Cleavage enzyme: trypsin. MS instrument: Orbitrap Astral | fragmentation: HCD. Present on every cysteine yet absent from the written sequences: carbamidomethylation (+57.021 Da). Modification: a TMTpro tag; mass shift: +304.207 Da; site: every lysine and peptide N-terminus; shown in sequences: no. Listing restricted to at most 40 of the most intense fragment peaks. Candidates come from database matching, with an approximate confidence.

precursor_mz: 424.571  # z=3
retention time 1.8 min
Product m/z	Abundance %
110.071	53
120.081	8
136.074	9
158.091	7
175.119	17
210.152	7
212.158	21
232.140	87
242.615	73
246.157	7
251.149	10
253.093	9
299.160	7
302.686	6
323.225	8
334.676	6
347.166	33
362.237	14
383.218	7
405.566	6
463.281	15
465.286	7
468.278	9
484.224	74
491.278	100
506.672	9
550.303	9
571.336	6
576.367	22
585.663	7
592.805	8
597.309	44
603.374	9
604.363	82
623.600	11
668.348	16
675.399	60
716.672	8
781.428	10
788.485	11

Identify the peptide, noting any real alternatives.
{"GELALHN[Deamidated]GR": 0.99}

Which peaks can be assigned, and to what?
175.119 y1
232.140 y2
347.166 y3
484.224 y4
242.615 y4(2+)
597.309 y5
299.160 y5(2+)
668.348 y6
334.676 y6(2+)
781.428 y7
362.237 b1
491.278 b2
604.363 b3
675.399 b4
788.485 b5
463.281 b6(2+)
158.091 y1-NH3
576.367 a3
251.149 internal LH
253.093 internal HN[Deamidated]
110.071 Imm-H

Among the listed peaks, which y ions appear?
y1, y2, y3, y4, y5, y6 and y7.